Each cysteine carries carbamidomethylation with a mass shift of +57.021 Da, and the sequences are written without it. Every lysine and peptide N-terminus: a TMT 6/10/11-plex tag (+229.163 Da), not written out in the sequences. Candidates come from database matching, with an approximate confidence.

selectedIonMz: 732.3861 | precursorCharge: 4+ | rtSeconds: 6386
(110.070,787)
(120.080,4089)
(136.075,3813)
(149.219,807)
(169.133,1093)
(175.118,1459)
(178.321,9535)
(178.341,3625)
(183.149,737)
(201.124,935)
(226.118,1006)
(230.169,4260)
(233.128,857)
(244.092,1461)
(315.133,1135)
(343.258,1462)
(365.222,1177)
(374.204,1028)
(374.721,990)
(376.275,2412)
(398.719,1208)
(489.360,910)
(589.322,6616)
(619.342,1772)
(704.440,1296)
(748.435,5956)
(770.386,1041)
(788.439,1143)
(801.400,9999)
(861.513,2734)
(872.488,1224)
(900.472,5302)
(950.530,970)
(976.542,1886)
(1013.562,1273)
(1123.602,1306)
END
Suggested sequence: IMDPDVITGYNIQNFDLPYLISR
Probability correct: 99%
Modifications: only the fixed ones
Theoretical neutral mass: 2925.5149 Da
Precursor mass error: +0.1 ppm
Backbone bonds with an ion: 11 of 22
Protein: DNA polymerase delta catalytic subunit (POLD1, P28340)
Protein positions: 387-409
Taxon: Homo sapiens
Matched peaks: 175.12 -> y1 | 748.44 -> y6 | 374.72 -> y6++ | 861.51 -> y7 | 976.54 -> y8 | 1123.60 -> y9 | 619.34 -> y10++ | 343.26 -> b1 | 589.32 -> b3 | 801.40 -> b5 | 900.47 -> b6 | 1013.56 -> b7 | 201.12 -> internal-IS | 374.20 -> internal-LPY | 120.08 -> imm F | 136.08 -> imm Y | 230.17 -> cleaved tag

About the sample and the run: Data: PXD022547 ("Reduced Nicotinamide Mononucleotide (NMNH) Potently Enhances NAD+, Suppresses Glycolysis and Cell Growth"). Sample organism: Homo sapiens. Recorded for this sample: material: cultured cells. Digestion: trypsin. Mass spectrometer Orbitrap Fusion Lumos, fragmentation HCD.